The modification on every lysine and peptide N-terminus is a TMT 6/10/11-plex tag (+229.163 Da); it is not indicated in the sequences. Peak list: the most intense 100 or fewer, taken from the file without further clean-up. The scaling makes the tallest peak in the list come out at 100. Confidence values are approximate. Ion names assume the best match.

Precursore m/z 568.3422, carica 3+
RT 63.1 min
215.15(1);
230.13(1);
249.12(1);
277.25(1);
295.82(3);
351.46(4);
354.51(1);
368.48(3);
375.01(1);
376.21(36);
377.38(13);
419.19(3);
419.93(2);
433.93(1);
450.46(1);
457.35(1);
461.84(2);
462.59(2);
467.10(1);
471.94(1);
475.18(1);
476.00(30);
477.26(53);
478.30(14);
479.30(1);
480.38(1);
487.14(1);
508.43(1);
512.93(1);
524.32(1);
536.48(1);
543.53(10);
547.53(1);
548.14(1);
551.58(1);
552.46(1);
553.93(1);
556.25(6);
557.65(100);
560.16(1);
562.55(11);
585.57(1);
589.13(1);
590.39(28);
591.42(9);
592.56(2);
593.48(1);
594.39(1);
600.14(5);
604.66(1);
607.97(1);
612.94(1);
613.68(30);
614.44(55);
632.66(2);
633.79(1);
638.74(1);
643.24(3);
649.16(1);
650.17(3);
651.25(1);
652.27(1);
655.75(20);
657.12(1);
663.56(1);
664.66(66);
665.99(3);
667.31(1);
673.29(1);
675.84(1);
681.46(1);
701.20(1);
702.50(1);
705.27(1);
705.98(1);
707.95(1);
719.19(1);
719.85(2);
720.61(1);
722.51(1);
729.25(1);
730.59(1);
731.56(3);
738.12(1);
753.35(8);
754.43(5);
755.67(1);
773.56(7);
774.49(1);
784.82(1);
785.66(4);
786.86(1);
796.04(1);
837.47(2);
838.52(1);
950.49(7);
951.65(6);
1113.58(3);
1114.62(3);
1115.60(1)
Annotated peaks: 376.21: y1; 477.26: y2; 590.39: y3; 295.82: y3²⁺; 753.35: y4; 556.25: y7²⁺; 419.19: b5²⁺; 950.49: b6; 476.00: b6²⁺; 1113.58: b7; 557.65: b7²⁺; 613.68: b8²⁺; 664.66: b9²⁺; 655.75: b9-H2O²⁺ or b9-NH3²⁺; 562.55: p-H2O³⁺; 377.38: y1 iso1; 478.30: y2 iso1; 591.42: y3 iso1; 754.43: y4 iso1; 1114.62: b7 iso1
Interpretation: HLLDELYITK [99%]
Modifications: only the fixed ones | Theoretical neutral mass: 1702.0071 Da | Mass error: -1.4 ppm | Bonds covered: 6 of 9 | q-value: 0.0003 | From protein: Phospholipase DDHD1 (DDHD1, Q8NEL9) | Residues: 578-587 | Taxon: Homo sapiens | Neutral mass: 1702.005 Da | Order not fixed by the main ion series: H1-L3, D4-E5

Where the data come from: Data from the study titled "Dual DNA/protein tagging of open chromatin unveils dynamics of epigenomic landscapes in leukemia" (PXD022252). Origin (species): Homo sapiens. The study introduces iDAPT, a combined transposase/peroxidase method that tags DNA and proteins at accessible chromatin, and uses iDAPT-MS to identify proteins bound to open chromatin. It was applied to human leukemia cell lines, including granulocytic differentiation of acute promyelocytic leukemia cells. Conditions are multiplexed by TMT labelling within each run. Sample details: material: nuclear lysate; extract: streptavidin enrichment of biotin-tagged chromatin proteins. Digestion enzyme: trypsin. These are CID spectra acquired on LTQ Orbitrap. Low-resolution MS/MS; allow 0.5 m/z on fragment masses.